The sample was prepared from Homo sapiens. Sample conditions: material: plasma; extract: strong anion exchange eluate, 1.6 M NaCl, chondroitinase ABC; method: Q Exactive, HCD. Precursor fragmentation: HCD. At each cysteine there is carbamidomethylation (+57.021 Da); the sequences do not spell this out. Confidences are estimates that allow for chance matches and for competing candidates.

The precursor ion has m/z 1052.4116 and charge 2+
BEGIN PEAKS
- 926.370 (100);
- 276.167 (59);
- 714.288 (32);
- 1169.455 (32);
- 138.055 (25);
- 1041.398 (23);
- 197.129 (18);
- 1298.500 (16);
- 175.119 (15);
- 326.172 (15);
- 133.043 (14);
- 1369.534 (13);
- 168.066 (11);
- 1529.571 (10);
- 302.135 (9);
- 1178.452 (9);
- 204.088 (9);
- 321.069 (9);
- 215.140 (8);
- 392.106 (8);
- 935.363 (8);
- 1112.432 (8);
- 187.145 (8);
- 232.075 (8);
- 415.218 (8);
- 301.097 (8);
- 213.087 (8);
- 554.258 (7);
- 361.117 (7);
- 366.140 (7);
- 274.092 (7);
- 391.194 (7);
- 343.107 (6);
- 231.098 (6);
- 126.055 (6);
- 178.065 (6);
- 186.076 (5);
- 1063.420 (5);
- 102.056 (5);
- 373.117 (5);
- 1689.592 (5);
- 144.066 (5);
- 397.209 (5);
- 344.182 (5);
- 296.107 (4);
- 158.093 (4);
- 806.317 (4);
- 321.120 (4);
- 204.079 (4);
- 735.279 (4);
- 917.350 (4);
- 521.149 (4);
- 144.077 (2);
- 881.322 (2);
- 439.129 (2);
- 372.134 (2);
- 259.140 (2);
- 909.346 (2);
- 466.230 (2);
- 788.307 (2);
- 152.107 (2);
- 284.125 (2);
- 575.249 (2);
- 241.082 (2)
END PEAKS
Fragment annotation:
| m/z | ion |
|---|---|
| 175.119 | y1 +R |
| 276.167 | y2 +T |
| 391.194 | y3 +D |
| 554.258 | y4 +Y |
| 714.288 | y5 +C |
| 926.370 | y7 +PD |
| 1041.398 | y8 +D |
| 1112.432 | y9 +A |
| 1169.455 | y10 +G |
| 1298.500 | y11 +E |
| 1369.534 | y12 +A |
| 1529.571 | y13 +C |
| 1689.592 | y14 +C |
| 215.140 | b2 +LT |
| 344.182 | b3 +E |
| 415.218 | b4 +A |
| 575.249 | b5 +C |
| 735.279 | b6 +C |
| 806.317 | b7 +A |
| 935.363 | b8 +E |
| 1063.420 | b10 +GA |
| 1178.452 | b11 +D |
| 158.093 | y1-NH3 |
| 259.140 | y2-NH3 |
| 909.346 | y7-NH3 |
| 197.129 | b2-H2O |
| 326.172 | b3-H2O |
| 397.209 | b4-H2O |
| 788.307 | b7-H2O |
| 917.350 | b8-H2O |
| 187.145 | a2 |
| 204.079 | AC-CO internal |
| 213.087 | DP internal |
| 231.098 | TE internal |
| 232.075 | AC internal |
| 284.125 | ADP internal |
| 302.135 | TEA internal |
| 321.069 | CC internal |
| 343.107 | EAC-H2O internal |
| 361.117 | EAC internal |
| 373.117 | PDC internal |
| 392.106 | ACC internal |
| 439.129 | DCY internal |
| 521.149 | EACC internal |
| 102.056 | Imm-E |
| 133.043 | Imm-C(cam) |
Proposed sequence: LTEACCAEGADPDCYDTR 99%
Formula: C82H126N24O35S3
Mass error: +5.1 ppm
Species: Homo sapiens
Observed mass: 2102.809 Da
Order not shown by the fragments: L1-T2, P12-D13